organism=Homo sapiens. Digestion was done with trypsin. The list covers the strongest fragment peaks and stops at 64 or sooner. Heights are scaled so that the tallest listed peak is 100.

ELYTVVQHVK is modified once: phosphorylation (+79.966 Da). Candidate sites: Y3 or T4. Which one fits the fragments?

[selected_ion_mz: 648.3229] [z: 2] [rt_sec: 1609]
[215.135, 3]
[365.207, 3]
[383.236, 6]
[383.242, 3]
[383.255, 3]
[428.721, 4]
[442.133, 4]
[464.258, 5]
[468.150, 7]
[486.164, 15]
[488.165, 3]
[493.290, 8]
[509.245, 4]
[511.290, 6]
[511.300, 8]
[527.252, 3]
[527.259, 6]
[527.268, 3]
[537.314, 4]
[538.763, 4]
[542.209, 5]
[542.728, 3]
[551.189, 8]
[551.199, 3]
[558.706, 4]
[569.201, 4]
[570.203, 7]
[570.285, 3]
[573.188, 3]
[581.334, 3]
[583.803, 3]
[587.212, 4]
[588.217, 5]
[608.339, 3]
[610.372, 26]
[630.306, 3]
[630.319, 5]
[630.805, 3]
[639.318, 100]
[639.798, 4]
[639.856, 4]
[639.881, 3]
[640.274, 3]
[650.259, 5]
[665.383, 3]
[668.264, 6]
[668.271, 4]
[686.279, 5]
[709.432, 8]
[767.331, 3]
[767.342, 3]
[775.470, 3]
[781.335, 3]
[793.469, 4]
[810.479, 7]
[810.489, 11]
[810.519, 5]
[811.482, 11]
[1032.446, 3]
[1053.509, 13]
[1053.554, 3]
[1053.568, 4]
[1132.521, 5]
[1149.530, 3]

Modification site Y3, peptide ELY(ph)TVVQHVK. There is a fit between b3 at 486.164 and y7 at 810.479 and Y3, and none between b3 at 486.164 and y7 at 810.479 and T4.

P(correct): 99%
Explained peaks:
215.135: a2
383.242: y3
464.258: int VVQH
468.150: b3-H2O
486.164: b3
493.290: y4-H2O
511.300: y4
527.259: y8^2
569.201: b4-H2O
583.803: y9^2
587.212: b4
610.372: y5
639.318: p-H2O^2
639.798: p-NH3^2
668.271: b5-H2O
686.279: b5
709.432: y6
767.342: b6-H2O
793.469: y7-NH3
810.479: y7
1032.446: b8-H2O
1053.509: y8
1132.521: b9-NH3
1149.530: b9